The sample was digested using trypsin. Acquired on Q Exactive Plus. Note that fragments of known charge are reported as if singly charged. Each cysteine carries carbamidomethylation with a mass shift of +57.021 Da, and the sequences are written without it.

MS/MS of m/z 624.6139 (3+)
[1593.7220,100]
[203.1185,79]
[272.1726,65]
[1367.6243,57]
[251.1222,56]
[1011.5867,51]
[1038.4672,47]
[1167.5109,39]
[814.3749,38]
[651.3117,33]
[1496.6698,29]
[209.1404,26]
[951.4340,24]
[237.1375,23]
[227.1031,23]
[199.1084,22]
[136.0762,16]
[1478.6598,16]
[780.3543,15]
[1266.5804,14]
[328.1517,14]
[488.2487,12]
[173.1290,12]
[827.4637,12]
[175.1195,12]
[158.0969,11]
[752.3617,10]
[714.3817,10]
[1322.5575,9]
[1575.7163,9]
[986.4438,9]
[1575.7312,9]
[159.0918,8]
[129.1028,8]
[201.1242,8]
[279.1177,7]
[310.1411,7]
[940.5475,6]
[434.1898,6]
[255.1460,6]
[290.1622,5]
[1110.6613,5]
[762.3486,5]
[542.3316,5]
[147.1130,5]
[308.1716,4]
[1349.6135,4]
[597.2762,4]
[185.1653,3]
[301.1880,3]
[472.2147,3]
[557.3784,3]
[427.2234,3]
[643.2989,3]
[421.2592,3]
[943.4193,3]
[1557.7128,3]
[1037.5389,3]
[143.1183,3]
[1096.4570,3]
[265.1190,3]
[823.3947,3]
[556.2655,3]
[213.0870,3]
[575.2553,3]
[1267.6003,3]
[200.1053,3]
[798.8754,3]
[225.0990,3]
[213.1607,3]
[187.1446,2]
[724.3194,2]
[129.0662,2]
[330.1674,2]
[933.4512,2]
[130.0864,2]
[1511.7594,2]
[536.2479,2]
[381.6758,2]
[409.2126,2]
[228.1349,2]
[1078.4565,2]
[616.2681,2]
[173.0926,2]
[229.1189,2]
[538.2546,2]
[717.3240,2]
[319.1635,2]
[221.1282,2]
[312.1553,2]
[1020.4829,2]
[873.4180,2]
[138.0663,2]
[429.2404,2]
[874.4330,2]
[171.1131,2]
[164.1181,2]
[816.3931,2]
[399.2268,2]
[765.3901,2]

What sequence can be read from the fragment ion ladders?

The precursor appears at m/z 624.6139 with charge 3+; its neutral mass is 1870.820 Da.

We read the y series from the C-terminus, starting from water plus a proton (19.018):
y1 175.1195: +156.1017 = R
y2 272.1726: +97.0531 = P
y4 488.2487: +216.0761 = possibly D + T, or E + S
y5 651.3117: +163.0630 = Y
y6 814.3749: +163.0632 = Y
y7 951.4340: +137.0591 = H
y8 1038.4672: +87.0332 = S
y9 1167.5109: +129.0437 = E
y10 1266.5804: +99.0695 = V
y11 1367.6243: +101.0439 = T
y12 1496.6698: +129.0455 = E
y13 1593.7220: +97.0522 = P
From the final y ion to the full peptide (MH+): 278.11 = possibly D + Y, or F + M

From these steps alone: <278.11>PETVESHYY<216.0761>PR.

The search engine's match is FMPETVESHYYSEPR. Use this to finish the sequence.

- FM: calculated 278.109, observed 278.11
- SE: calculated 216.075, observed 216.0761
Its calculated mass is 1870.820 Da, and the precursor gives 1870.820.

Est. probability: 0.99
Annotated peaks: immonium Y at 136.0762, int. TV-CO at 173.1290, y1 at 175.1195, int. PE-CO at 199.1084, int. TV at 201.1242, int. SH at 225.0990, int. PE at 227.1031, int. VE at 229.1189, a2 at 251.1222, y2-NH3 at 255.1460, y2 at 272.1726, b2 at 279.1177, int. PET-H2O at 310.1411, int. ETV-H2O at 312.1553, int. PET at 328.1517, int. ETV at 330.1674, int. PETV at 427.2234, y4 at 488.2487, int. PETVE at 556.2655, y9-H2O²⁺ at 575.2553, int. PETVES at 643.2989, y5 at 651.3117, y6 at 814.3749, y7 at 951.4340, y8 at 1038.4672, y9 at 1167.5109, y10 at 1266.5804, y10 isotope at 1267.6003, y11-H2O at 1349.6135, y11 at 1367.6243, y12-H2O at 1478.6598, y12 at 1496.6698, y13-H2O at 1575.7163, y13 at 1593.7220